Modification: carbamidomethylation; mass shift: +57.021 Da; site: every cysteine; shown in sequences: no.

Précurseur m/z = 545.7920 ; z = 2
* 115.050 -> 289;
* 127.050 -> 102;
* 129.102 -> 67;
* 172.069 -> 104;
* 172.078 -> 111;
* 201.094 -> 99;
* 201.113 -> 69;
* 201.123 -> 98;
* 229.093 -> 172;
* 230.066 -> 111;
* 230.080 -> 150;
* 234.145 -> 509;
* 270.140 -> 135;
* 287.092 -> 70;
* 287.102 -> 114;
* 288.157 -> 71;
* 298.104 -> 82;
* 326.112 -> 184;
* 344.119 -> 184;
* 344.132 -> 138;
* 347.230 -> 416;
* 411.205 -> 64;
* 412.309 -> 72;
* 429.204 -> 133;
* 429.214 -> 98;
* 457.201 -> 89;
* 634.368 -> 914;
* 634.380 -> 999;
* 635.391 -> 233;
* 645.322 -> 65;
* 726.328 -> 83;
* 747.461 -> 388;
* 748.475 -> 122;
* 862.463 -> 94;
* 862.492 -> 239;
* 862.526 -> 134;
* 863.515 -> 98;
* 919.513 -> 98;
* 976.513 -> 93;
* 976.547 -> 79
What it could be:
1. GGGGDISSLISK, very high, 99%
Modifications: none; Calculated mass: 1089.5666 Da; Precursor mass error: +2.6 ppm; Matched intensity: 68%; Cleavages seen: 7 of 11; Measured neutral mass: 1089.569 Da; Peptide ends: one end was not made by the enzyme; Residues whose order the peaks leave open: S7-L9, S11-K12
Explained peaks:
b2 115.05
y1-18 129.10
b3 172.07
a4 201.09
IS internal 201.12
b4 229.09
GGD internal 230.08
y2 234.15
ISS-18 internal 270.14
GGGD internal 287.10
ISS internal 288.16
b5-18 326.11
b5 344.12
y3 347.23
a6 429.21
b6 457.20
y6 634.38
y6 isotope 635.39
b9-18 726.33
y7 747.46
y7 isotope 748.48
y8 862.49
y9 919.51
y10 976.55

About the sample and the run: Origin (species): Vitis vinifera. The study optimises a vacuum-infiltration-centrifugation method to extract apoplastic fluid from grapevine leaves for simultaneous proteome and metabolome profiling. Two cultivars, Trincadeira and Regent, were sampled from clonal plants. Proteins were fractionated by 1D gel and digested in-gel. The sample: material: leaf apoplastic fluid; extract: apoplastic proteins, methanol/ammonium acetate precipitated, in-gel trypsin digest. The proteins underwent trypsin digestion. MS/MS acquired on TripleTOF 6600.